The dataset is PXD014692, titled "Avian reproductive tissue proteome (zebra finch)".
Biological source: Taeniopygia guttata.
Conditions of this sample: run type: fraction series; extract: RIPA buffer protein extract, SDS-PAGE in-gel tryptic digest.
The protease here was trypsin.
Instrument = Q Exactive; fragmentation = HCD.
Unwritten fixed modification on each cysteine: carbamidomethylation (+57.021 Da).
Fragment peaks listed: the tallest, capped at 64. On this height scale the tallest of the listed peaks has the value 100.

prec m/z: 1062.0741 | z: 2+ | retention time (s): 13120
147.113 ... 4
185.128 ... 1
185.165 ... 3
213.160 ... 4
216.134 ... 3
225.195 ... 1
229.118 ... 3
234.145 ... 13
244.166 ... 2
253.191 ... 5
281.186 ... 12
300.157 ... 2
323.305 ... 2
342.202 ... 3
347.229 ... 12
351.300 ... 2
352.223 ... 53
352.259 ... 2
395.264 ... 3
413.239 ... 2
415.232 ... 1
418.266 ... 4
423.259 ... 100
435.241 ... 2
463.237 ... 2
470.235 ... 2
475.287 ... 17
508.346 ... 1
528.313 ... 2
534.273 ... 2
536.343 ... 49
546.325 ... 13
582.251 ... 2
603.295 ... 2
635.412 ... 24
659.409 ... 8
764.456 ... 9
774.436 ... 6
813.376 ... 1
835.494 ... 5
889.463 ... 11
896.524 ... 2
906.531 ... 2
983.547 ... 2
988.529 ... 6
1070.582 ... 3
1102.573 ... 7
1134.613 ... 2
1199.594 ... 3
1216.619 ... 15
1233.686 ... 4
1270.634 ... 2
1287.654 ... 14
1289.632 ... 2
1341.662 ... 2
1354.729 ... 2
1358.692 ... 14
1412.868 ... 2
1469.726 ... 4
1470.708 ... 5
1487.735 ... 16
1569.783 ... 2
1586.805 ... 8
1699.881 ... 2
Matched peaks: no assignments
Rank 1: no confident match